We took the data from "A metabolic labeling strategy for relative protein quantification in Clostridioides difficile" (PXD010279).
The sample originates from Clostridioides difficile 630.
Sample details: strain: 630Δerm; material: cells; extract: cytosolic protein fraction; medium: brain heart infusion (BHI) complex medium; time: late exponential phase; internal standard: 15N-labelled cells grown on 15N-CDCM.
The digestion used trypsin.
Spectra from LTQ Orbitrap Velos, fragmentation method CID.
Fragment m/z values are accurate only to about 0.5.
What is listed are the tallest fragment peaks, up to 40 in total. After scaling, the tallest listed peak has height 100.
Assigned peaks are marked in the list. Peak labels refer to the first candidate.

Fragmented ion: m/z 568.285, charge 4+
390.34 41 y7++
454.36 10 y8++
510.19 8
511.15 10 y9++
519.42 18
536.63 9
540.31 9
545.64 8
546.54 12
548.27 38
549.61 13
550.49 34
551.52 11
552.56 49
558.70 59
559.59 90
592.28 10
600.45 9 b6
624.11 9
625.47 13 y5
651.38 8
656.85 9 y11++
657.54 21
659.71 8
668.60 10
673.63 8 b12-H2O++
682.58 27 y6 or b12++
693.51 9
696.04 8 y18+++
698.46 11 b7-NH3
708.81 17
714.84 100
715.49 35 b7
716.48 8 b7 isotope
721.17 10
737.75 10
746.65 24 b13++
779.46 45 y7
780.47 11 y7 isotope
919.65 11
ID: KGDTVVDKDEYIKPGTTM[Oxidation]EK - 98%
Modified residues: oxidation on M18
Theoretical neutral mass: 2269.1148 Da
Share of listed intensity explained: 32%
Bonds covered: 8 of 19
From protein: Acetyl-CoA acetyltransferase (thlA, Q18AR0)
Organism: Clostridioides difficile
Precursor neutral mass: 2269.111 Da